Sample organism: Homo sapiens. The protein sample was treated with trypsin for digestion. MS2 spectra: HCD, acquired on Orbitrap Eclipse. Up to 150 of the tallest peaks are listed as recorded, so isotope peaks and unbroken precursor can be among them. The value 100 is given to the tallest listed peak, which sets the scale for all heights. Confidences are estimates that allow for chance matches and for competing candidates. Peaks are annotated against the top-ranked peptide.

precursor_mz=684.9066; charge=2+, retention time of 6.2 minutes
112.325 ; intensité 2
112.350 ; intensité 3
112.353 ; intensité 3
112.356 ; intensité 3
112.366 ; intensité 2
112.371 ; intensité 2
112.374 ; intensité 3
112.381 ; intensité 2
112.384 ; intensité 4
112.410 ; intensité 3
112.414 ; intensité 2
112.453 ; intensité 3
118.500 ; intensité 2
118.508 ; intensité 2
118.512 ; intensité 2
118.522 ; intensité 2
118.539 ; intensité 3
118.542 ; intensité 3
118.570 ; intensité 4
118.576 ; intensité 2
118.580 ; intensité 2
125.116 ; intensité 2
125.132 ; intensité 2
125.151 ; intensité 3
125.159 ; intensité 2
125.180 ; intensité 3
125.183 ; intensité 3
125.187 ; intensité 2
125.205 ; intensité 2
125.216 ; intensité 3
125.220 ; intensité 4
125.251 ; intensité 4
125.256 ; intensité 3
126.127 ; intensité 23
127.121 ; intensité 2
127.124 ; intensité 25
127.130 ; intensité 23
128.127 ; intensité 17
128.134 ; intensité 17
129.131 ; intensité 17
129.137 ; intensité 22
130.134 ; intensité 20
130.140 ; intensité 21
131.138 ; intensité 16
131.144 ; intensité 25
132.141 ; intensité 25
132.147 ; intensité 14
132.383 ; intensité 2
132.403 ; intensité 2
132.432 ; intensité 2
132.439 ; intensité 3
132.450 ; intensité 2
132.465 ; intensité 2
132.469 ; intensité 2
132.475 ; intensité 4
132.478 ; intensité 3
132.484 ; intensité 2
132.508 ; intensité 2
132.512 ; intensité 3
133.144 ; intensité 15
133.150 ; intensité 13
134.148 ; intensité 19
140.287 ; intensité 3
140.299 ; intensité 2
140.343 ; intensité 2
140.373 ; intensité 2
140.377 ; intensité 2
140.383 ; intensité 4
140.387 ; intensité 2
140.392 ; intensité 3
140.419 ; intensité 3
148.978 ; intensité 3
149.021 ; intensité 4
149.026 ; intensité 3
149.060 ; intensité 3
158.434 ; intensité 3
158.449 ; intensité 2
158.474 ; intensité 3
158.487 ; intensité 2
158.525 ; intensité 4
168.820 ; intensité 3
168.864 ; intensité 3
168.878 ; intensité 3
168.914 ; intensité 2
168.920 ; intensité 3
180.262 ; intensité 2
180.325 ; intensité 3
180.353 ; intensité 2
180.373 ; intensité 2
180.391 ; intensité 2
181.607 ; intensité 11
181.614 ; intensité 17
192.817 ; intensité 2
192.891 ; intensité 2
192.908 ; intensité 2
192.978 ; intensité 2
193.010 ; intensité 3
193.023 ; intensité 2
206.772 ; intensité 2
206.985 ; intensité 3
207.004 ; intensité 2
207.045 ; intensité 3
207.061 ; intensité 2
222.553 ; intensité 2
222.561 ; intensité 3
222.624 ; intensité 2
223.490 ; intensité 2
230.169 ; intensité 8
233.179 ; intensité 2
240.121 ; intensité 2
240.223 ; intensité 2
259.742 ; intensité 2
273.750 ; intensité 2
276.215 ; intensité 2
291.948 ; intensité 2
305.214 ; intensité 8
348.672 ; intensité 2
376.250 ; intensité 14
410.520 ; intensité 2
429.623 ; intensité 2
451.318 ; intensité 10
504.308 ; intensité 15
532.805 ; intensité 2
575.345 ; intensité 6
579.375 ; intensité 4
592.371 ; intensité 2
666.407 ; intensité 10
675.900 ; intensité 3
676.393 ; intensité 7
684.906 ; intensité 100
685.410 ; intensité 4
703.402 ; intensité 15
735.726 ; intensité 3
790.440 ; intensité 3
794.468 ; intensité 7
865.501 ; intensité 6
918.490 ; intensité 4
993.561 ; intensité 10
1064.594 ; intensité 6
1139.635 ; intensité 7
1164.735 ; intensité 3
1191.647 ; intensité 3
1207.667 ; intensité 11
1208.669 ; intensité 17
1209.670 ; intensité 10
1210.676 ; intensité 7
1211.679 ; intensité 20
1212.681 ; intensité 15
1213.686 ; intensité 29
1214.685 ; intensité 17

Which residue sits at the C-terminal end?
Lysine (K)

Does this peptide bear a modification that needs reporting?
Yes, it is modified: a TMTpro tag on the N-terminus and a TMTpro tag on K7.

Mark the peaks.
* 451.32 = y(1)
* 579.38 = y(2)
* 666.41 = y(3)
* 794.47 = y(4)
* 865.50 = y(5)
* 993.56 = y(6)
* 376.25 = b(1)
* 504.31 = b(2)
* 575.35 = b(3)
* 703.40 = b(4)
* 790.44 = b(5)
* 918.49 = b(6)
* 675.90 = p-H2O(2+)
* 676.39 = p-NH3(2+)
* 684.91 = p(2+)
* 305.21 = intact tag
* 126.13 = tag reporter
* 127.12 = tag reporter
* 127.12 = tag reporter
* 127.13 = tag reporter
* 128.13 = tag reporter
* 128.13 = tag reporter
* 129.13 = tag reporter
* 129.14 = tag reporter
* 130.13 = tag reporter
* 130.14 = tag reporter
* 131.14 = tag reporter
* 131.14 = tag reporter
* 132.14 = tag reporter
* 132.15 = tag reporter
* 133.14 = tag reporter
* 133.15 = tag reporter
* 134.15 = tag reporter
* 685.41 = p(2+) iso1

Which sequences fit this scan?
[TMTpro]-AQAQSQK[TMTpro]
ID confidence: 0.99

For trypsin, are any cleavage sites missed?
No site was missed.